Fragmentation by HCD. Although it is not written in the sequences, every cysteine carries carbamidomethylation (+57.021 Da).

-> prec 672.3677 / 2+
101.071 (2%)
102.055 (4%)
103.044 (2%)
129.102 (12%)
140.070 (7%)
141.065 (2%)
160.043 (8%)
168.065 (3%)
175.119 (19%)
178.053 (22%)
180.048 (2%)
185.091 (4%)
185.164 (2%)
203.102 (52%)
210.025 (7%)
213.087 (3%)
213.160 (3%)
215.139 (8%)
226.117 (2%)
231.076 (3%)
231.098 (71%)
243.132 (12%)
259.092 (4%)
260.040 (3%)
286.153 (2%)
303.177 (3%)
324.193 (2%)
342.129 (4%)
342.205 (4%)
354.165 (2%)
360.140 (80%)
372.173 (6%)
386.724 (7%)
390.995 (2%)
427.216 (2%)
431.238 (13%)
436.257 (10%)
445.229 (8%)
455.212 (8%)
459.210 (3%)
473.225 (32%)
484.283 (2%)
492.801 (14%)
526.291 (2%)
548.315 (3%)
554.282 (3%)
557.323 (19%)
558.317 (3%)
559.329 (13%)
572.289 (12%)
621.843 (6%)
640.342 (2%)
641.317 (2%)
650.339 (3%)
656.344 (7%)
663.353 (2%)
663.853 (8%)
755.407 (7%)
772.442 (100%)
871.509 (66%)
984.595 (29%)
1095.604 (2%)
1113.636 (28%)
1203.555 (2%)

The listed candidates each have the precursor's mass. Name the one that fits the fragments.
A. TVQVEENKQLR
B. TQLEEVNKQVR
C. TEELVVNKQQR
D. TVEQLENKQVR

TEELVVNKQQR, labeled C. The matched b and y ions number 2 for A, 2 for B, 17 for C and 2 for D.

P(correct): 0.99
Fragment assignments: {"101.071": "Imm-Q", "102.055": "Imm-E", "175.119": "y1", "185.164": "int. LV-CO", "203.102": "a2", "213.087": "b2-H2O", "213.160": "int. LV", "215.139": "int. EL-CO", "231.098": "b2", "243.132": "int. EL", "259.092": "int. EE", "286.153": "y2-NH3", "303.177": "y2", "324.193": "int. ELV-H2O", "342.129": "b3-H2O", "342.205": "int. ELV", "354.165": "int. EEL-H2O", "360.140": "b3", "372.173": "int. EEL", "386.724": "y6(2+)", "431.238": "y3", "436.257": "y7(2+)", "445.229": "a4", "455.212": "b4-H2O", "473.225": "b4", "484.283": "y8-NH3(2+)", "492.801": "y8(2+)", "548.315": "y9-H2O(2+)", "554.282": "b5-H2O", "557.323": "y9(2+)", "559.329": "y4", "572.289": "b5", "621.843": "y10(2+)", "656.344": "y5-NH3", "663.853": "precursor-NH3(2+)", "772.442": "y6", "871.509": "y7", "984.595": "y8", "1113.636": "y9"}